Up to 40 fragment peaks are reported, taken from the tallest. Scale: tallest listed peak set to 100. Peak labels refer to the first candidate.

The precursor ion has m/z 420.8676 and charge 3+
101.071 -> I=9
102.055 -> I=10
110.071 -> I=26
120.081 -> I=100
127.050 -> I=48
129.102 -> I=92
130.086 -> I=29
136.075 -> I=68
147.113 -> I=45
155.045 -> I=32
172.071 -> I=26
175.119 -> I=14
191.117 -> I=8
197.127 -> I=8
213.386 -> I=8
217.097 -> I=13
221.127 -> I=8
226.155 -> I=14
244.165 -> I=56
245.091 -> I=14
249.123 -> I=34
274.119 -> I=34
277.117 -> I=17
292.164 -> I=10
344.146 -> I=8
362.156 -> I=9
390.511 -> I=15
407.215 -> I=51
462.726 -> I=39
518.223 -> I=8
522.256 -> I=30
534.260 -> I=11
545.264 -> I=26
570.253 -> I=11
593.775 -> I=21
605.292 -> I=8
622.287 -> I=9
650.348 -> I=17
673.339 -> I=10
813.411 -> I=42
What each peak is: 147.113 is y1 +K, 244.165 is y2 +P, 522.256 is y4 +DY, 650.348 is y5 +K, 813.411 is y6 +Y, 407.215 is y6^2, 545.264 is y8^2 +FE, 172.071 is b2 +GN, 129.102 is y1-H2O, 130.086 is y1-NH3, 226.155 is y2-H2O, 462.726 is y7-H2O^2, 593.775 is y9-NH3^2, 155.045 is b2-NH3, 249.123 is internal-FE-CO, 277.117 is internal-FE, 292.164 is internal-YK, 570.253 is internal-YKDY, 102.055 is Imm-E, 120.081 is Imm-F, 136.075 is Imm-Y
Best hit: GNFEYKDYPK
Certainty: 0.99
Mods: none | Bond coverage: 6 of 9 | Order not fixed by the main ion series: G1-N2, F3-E4, D7-Y8

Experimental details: Organism(s): Maribacter sp. MAR_2009_72. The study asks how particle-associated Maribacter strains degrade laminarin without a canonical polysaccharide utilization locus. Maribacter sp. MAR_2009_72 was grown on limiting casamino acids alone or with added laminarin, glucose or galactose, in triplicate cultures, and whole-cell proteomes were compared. Conditions of this sample: strain: MAR_2009_72 (DSM 29384); material: cells; medium: HaHa_100V with 0.3 g/L casamino acids; treatment: galactose; dose: 2 g/L; time: harvest at OD600 0.25. For digestion, trypsin was used. Acquired on Q Exactive HF with HCD.